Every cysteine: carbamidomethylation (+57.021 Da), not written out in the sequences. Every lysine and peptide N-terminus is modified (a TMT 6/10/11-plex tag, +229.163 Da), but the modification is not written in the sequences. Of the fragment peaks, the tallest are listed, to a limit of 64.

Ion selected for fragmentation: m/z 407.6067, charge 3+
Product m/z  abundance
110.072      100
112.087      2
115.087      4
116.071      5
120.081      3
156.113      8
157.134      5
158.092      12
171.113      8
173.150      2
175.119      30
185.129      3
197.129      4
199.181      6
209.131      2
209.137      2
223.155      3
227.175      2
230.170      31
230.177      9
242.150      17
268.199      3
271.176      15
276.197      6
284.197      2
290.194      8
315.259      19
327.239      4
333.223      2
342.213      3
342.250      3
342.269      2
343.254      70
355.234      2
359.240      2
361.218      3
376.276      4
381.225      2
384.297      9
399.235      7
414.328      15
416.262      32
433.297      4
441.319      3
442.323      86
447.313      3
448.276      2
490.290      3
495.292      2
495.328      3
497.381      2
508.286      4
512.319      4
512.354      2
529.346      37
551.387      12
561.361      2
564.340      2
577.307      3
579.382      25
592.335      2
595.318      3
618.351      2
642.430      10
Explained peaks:
110.072: immonium H
442.323: b2
343.254: b1
529.346: y5
416.262: y4
230.170: whole tag
175.119: y1
579.382: b3
315.259: a1
242.150: internal-IGA
414.328: a2
271.176: y2-NH3
551.387: a3
158.092: y1-NH3
642.430: y6
171.113: internal-IG
290.194: b3^2
399.235: y4-NH3
199.181: internal-II-CO
157.134: internal-AL-CO
512.319: y5-NH3
185.129: internal-AL
342.213: y3-NH3
112.087: immonium R-NH3
284.197: internal-IIG
355.234: internal-IIGA
359.240: y3
227.175: internal-II
What it could be:
#1 LVHIIGALR, almost certain, 99%
Modifications: only the fixed ones
Error: +1.2 ppm
Cleavages seen: 7 of 8
From protein: Transmembrane protein 43 (TMEM43, Q9BTV4)
Protein positions: 88-96
Protein's organism: Homo sapiens
Residues whose order the peaks leave open: A7-L8

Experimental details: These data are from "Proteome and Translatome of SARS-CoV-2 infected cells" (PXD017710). The sample comes from Homo sapiens. Sample details: run type: fraction series; material: cells; fraction: 8. Digest: trypsin. Mass spectrometer: Q Exactive HF. Fragmentation method: HCD.